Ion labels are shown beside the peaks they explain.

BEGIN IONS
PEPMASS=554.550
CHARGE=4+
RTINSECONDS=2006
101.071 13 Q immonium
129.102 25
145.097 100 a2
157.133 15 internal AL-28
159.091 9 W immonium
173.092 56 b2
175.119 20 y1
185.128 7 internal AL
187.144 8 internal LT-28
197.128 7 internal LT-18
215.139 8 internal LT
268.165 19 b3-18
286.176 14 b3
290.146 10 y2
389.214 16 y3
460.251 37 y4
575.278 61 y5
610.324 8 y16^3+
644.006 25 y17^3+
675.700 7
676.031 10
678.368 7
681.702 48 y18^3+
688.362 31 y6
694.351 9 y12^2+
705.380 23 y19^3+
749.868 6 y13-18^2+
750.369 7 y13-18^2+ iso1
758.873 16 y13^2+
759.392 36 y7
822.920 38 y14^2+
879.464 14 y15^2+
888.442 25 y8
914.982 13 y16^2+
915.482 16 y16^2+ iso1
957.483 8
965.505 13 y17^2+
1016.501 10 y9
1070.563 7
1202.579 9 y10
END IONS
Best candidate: TALTAIKEGKWQEALDAVDR [99%]
Mods: none
Chemical formula: C97H159N27O32
Backbone bonds with an ion: 18 of 19
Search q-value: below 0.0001
Organism: Akkermansia muciniphila

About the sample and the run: The sample derives from Akkermansia muciniphila ATCC BAA-835. Sample details: strain: MucT (ATCC BAA-835); material: cells; medium: basal medium; treatment: vehicle control; time: 21 h. Digestion was done with trypsin. Precursors were fragmented using HCD; instrument: Orbitrap Exploris 480.